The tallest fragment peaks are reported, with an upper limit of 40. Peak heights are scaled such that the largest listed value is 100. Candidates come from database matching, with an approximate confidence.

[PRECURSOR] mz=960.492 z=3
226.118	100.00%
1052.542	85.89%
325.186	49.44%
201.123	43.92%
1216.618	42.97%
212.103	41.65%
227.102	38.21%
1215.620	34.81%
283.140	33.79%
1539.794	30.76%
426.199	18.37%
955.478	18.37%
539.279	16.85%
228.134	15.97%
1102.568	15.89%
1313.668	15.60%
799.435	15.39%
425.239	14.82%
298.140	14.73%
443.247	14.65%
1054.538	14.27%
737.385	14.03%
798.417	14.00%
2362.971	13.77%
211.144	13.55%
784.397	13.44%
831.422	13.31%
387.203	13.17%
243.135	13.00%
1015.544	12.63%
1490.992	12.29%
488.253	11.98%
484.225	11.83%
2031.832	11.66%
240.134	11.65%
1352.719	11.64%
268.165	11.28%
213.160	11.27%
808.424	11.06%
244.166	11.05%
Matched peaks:
| m/z | ion |
|---|---|
| 201.123 | b2 |
| 298.140 | int PEA |
| 325.186 | int PQV |
| 387.203 | int PFAA |
| 425.239 | b4-18 |
| 426.199 | int PEAQ |
| 443.247 | b4 |
| 488.253 | int PQVY |
| 737.385 | y6 |
| 784.397 | b7-17 |
| 808.424 | y7 |
| 955.478 | y8 |
| 1052.542 | y9 |
| 1215.620 | y10 |
| 1216.618 | y10 13C |
| 1539.794 | y13 |
Top hit: TVLELMNPEAQLPQVYPFAADLYQK as its M+1 isotope (0.60); alternatively TVLELMN[Deamidated]PEAQLPQVYPFAADLYQK (0.20); alternatively TVLELMNPEAQ[Deamidated]LPQVYPFAADLYQK (0.10)
Neutral mass: 2878.454 Da (M+1 peak)

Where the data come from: Material from Homo sapiens was analysed. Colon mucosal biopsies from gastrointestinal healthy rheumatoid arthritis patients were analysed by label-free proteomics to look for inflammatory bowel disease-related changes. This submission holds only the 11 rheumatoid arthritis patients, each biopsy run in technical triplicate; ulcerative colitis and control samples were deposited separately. Sample conditions: material: colon mucosa biopsy; clinical group: rheumatoid arthritis, gastrointestinal healthy; method: label-free LC-MS/MS, Q Exactive Plus, positive DDA. The proteins were cleaved with trypsin. Fragment ions were generated by HCD.